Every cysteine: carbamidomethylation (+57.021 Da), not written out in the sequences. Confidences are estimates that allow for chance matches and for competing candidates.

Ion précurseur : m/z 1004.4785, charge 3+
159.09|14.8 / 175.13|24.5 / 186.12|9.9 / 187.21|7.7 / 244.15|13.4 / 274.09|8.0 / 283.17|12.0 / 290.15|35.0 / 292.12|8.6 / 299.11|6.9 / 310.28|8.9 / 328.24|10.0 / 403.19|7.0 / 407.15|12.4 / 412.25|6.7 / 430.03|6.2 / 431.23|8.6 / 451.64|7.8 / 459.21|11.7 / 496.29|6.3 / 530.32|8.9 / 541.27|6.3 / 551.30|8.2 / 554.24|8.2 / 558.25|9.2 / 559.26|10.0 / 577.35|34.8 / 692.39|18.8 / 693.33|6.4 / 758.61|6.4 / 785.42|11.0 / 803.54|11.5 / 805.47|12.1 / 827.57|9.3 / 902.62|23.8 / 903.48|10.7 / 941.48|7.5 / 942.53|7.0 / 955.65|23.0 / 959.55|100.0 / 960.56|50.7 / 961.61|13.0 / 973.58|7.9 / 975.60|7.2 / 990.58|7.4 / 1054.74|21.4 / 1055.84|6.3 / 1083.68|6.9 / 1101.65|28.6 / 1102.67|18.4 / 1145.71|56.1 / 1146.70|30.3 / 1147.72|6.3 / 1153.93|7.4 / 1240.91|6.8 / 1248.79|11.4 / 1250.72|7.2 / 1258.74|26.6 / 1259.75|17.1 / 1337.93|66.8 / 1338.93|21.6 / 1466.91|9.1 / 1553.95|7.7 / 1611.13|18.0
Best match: FSSHVSGTLGQFYQDVLWGPLDTADDR
Assignment confidence: confident, 99%
Elemental formula: C135H195N35O44 | Monoisotopic mass: 3010.4097 Da | Explained intensity: 63% | Backbone bonds with an ion: 14 of 26
Peak labels: 159.09 imm(W) | 175.13 y1 | 290.15 y2 | 403.19 y7²⁺ | 431.23 a4 | 530.32 a5 | 551.30 b11²⁺ | 558.25 b5 | 559.26 y5-H2O | 577.35 y5 | 692.39 y6 | 693.33 y6 13C | 785.42 b8-H2O | 803.54 b8 | 805.47 y7 | 902.62 y8 | 903.48 y8 13C | 941.48 y9-H2O | 955.65 b10-H2O or y26³⁺ | 959.55 y9 | 960.56 y9 13C | 973.58 b10 | 1083.68 b11-H2O | 1101.65 b11 | 1102.67 b11 13C | 1145.71 y10 | 1146.70 y10 13C | 1248.79 b12 | 1258.74 y11 | 1259.75 y11 13C

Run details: Digestion of the proteins employed trypsin. Fragmentation technique: HCD. The fragment scans are low resolution (about ±0.5 m/z).